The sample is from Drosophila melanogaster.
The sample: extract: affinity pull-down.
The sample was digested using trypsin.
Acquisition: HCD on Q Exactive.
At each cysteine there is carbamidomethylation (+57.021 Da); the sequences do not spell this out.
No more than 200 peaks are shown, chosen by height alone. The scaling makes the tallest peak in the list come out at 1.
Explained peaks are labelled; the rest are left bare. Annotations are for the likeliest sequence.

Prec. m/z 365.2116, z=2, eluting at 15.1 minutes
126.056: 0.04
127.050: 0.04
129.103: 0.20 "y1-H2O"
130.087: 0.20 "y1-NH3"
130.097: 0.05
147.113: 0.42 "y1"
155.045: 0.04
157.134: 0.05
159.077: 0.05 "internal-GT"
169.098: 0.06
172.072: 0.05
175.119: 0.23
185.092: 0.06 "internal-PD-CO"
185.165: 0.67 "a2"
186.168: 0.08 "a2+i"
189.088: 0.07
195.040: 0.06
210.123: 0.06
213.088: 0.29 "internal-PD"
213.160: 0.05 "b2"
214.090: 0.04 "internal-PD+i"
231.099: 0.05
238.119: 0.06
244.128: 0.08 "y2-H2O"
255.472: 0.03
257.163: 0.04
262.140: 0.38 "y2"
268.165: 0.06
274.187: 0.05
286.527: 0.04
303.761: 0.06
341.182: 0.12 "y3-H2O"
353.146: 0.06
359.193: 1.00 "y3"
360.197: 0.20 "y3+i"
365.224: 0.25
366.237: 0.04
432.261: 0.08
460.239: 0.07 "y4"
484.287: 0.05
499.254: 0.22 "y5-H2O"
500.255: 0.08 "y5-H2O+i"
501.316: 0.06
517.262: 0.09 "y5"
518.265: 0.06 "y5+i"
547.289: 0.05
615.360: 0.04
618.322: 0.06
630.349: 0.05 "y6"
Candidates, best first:
1. VIGTPDK | 98%
Mods: none
Precursor error: +2.5 ppm
Matched intensity: 71%
Cleavages seen: 6 of 6
Precursor neutral mass: 728.409 Da
Residues the ladder does not order: none